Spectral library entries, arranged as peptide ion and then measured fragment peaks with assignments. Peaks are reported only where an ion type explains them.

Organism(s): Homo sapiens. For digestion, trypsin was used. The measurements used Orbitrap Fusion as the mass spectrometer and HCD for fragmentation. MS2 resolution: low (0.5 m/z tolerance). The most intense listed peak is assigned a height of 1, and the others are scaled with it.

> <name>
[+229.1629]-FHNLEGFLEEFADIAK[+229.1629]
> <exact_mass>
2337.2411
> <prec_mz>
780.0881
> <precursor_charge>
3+
Peak m/z, abundance, assignment
371.33, 0.15, b4^2
376.27, 0.83, y1
447.40, 1.00, y2
448.26, 0.12, y2+i
464.39, 0.68, b6^2
537.80, 0.14, b7^2
560.41, 0.48, y3
561.44, 0.13, y3+i
628.37, 0.25, b3
675.54, 0.39, y4
746.42, 0.28, y5
870.49, 0.19, b5
871.58, 0.14, b5+i
893.56, 0.20, y6
927.60, 0.34, b6
1074.67, 0.26, b7
1075.68, 0.22, b7+i
END
Confidence: 0.99

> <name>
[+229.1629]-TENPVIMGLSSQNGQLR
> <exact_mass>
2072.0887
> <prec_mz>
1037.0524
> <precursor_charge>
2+
Peak m/z, abundance, assignment
175.16, 0.43, y1
303.24, 0.28, a1
331.27, 0.45, b1
416.24, 0.16, y3
432.35, 0.49, a2
442.39, 0.15, b2-18
460.29, 0.89, b2
461.35, 0.28, b2+i
473.33, 0.26, y4
530.36, 0.18, y10^2
546.40, 0.34, a3
570.36, 0.16, y5-17
574.38, 1.00, b3
575.34, 0.40, b3+i
587.45, 0.21, y5
671.39, 0.38, b4
672.46, 0.21, b4+i
742.48, 0.40, a5
770.50, 0.72, b5
855.51, 0.16, a6
883.56, 0.42, b6
884.59, 0.30, b6+i
889.55, 0.15, y8
1002.62, 0.18, y9
1014.61, 0.24, b7
1059.66, 0.30, y10
1071.67, 0.13, b8
1190.75, 0.38, y11
1303.73, 0.26, y12
1499.90, 0.33, y14
END
Confidence: 0.99